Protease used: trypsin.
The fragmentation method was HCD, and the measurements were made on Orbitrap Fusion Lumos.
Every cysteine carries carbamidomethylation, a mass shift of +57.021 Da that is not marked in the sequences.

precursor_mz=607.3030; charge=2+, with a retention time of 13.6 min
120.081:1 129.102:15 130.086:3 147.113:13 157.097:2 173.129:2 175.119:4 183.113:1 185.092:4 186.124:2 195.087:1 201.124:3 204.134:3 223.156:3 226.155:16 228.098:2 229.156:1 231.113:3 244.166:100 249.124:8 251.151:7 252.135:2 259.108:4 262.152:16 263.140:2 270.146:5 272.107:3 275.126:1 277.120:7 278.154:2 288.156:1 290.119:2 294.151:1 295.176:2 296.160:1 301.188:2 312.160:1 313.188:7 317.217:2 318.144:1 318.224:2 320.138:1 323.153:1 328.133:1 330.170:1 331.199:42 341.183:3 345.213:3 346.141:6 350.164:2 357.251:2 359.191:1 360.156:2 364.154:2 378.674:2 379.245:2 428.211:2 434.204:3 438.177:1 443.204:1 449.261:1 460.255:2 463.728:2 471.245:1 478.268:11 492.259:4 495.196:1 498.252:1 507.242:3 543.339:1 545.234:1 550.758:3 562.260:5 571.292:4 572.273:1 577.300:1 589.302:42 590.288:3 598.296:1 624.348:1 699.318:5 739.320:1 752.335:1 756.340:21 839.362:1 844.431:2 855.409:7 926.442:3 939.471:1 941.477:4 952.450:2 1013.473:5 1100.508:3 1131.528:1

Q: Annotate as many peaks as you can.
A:
- 173.129: a2+
- 175.119: y1+
- 183.113: b2-H2O+
- 201.124: b2+
- 262.152: y2+
- 270.146: b3-H2O+
- 288.156: b3+
- 331.199: a4+
- 341.183: b4-H2O+
- 350.164: y6++
- 359.191: b4+
- 360.156: y3-NH3+
- 378.674: y7++
- 428.211: y8++
- 434.204: y4+
- 438.177: HQGD internal
- 463.728: y9++
- 507.242: y10++
- 545.234: y5-NH3+
- 550.758: y11++
- 562.260: y5+
- 598.296: precursor-H2O++
- 699.318: y6+
- 739.320: y7-NH3+
- 756.340: y7+
- 855.409: y8+
- 926.442: y9+
- 952.450: b10+
- 1013.473: y10+
- 1100.508: y11+

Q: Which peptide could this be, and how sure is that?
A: LSSAVGHQGDSR (0.90)

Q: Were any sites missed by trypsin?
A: The peptide contains none.

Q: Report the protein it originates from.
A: ATP-binding cassette sub-family A member 6 (Abca6, Q8K441), residues 1349 to 1360.

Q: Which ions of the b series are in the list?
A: b2, b3, b4 and b10.